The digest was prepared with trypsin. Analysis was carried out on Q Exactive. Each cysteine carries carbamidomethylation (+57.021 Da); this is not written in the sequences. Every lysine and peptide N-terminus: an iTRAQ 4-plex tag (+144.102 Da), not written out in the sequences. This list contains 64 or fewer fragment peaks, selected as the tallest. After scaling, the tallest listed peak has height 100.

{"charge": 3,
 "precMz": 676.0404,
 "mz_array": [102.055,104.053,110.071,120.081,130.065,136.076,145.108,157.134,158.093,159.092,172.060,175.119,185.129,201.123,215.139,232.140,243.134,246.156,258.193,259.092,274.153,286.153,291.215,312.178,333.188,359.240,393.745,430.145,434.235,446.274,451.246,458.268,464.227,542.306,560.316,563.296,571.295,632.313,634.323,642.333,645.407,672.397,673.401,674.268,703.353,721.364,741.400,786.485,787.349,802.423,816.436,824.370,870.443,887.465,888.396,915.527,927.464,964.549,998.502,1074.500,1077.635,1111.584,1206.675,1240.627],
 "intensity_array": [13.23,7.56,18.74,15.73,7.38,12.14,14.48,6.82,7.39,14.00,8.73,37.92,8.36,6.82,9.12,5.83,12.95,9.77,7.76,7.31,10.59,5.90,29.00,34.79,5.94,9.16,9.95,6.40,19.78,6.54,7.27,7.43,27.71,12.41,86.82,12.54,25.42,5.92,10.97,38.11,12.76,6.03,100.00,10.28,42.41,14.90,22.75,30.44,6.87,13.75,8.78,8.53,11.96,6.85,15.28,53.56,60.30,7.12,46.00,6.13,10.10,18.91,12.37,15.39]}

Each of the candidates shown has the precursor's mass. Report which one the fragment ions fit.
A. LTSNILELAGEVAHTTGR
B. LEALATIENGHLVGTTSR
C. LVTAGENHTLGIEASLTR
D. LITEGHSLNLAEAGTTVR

A, i.e. LTSNILELAGEVAHTTGR. Totals of matched b and y ions: 20 for A, 4 for B, 2 for C and 2 for D.

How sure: very strong
Fragment ions: 175.12: y1 | 232.14: y2 | 333.19: y3 | 434.24: y4 | 571.30: y5 | 286.15: y5^2 | 642.33: y6 | 741.40: y7 | 870.44: y8 | 927.46: y9 | 998.50: y10 | 1111.58: y11 | 1240.63: y12 | 258.19: b1 | 359.24: b2 | 446.27: b3 | 560.32: b4 | 673.40: b5 | 786.49: b6 | 915.53: b7 | 158.09: y1-17 | 542.31: b4-18 | 645.41: a5 | 157.13: internal-LA-28 | 185.13: internal-LA | 215.14: internal-LE-28 | 243.13: internal-LE | 102.06: imm(E) | 110.07: imm(H) | 145.11: intact tag